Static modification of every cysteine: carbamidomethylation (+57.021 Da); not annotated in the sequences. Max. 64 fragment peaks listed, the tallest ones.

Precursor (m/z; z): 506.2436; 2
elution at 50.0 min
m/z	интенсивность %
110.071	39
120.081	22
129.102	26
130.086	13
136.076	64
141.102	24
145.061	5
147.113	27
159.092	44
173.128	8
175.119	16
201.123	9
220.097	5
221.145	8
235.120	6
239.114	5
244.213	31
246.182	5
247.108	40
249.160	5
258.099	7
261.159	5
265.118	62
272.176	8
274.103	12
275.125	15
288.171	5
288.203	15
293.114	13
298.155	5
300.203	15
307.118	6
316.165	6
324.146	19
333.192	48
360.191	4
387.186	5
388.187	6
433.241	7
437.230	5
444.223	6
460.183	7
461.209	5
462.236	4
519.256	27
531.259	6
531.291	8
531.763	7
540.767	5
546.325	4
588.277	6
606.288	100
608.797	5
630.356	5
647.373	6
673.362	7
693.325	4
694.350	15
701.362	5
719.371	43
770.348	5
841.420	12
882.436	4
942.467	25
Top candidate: EYLSGEWK, probability 0.99
Molecular formula: C47H66N10O15
Calculated mass: 1010.4709 Da
Bonds covered: 7 of 7
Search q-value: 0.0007
Species: Entamoeba histolytica
Neutral mass: 1010.473 Da
Residues whose order the peaks leave open: none
Annotation: 129.102 [y(1)-H2O], 130.086 [y(1)-NH3], 136.076 [imm. Y], 145.061 [internal SG], 147.113 [y(1)], 159.092 [imm. W], 173.128 [internal LS-CO], 201.123 [internal LS], 265.118 [a(2)], 274.103 [internal SGE], 293.114 [b(2)], 316.165 [y(2)-NH3], 333.192 [y(2)], 360.191 [y(6)++], 387.186 [internal LSGE], 388.187 [b(3)-H2O], 444.223 [y(3)-H2O], 460.183 [internal SGEW], 462.236 [y(3)], 519.256 [y(4)], 588.277 [y(5)-H2O], 606.288 [y(5)], 701.362 [y(6)-H2O], 719.371 [y(6)], 882.436 [y(7)]

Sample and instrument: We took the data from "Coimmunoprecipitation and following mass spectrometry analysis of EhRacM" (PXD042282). Taxonomy: Entamoeba histolytica HM-1:IMSS. Sample details: strain: HM-1:IMSS; material: trophozoites; genotype: empty vector (pEhEx-HA mock); treatment: DSP crosslinking; medium: BIS medium; extract: anti-HA co-immunoprecipitation eluate. Proteins were subjected to digestion with trypsin. MS/MS acquired on Orbitrap Fusion Lumos.